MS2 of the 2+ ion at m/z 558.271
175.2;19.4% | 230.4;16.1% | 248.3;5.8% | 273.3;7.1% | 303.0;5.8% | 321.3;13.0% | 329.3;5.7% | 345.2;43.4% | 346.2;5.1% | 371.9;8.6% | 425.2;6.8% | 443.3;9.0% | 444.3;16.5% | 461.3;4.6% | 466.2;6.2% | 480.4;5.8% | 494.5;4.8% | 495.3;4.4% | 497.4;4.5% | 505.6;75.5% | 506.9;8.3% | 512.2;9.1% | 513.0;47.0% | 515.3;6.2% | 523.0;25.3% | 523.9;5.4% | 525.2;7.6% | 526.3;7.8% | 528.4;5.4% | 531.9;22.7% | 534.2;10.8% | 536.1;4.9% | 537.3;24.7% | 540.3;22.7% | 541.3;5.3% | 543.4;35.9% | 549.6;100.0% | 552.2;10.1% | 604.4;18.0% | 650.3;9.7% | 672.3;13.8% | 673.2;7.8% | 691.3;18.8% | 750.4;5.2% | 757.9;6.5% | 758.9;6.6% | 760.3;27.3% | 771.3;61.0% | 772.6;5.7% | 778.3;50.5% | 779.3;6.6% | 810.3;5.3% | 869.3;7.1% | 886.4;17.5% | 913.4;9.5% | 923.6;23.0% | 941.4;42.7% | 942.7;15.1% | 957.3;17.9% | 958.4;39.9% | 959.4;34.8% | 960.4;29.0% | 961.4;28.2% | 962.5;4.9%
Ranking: {"[TMT6plex]-DVC[Carbamidomethyl]SSYR": 0.99}
Mods: a TMT 6/10/11-plex tag on the N-terminus and carbamidomethylation on C3 | Calculated monoisotopic mass: 1114.5280 Da | Cleavages seen: 6 of 6 | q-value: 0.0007 | From protein: Membrane-associated guanylate kinase, WW and PDZ domain-containing protein 3 (Magi3, Q9EQJ9) | Protein positions: 984-990 | Organism: Mus musculus
Peak annotations:
| m/z | ion |
|---|---|
| 549.6 | parent-H2O^2+ |
| 771.3 | y6 |
| 778.3 | b5 |
| 345.2 | b1 |
| 941.4 | b6 |
| 760.3 | b5-H2O |
| 923.6 | b6-H2O |
| 175.2 | y1 |
| 691.3 | b4 |
| 604.4 | b3 |
| 444.3 | b2 |
| 672.3 | y5 |
| 512.2 | y4 |
| 425.2 | y3 |
| 779.3 | b5 isotope |
| 750.4 | a5 |

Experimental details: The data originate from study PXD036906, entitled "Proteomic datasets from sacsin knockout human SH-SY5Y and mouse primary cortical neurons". The origin of the sample is Mus musculus. For digestion, trypsin was used. Fragmentation method: CID. The fragment scans are low resolution (about ±0.5 m/z).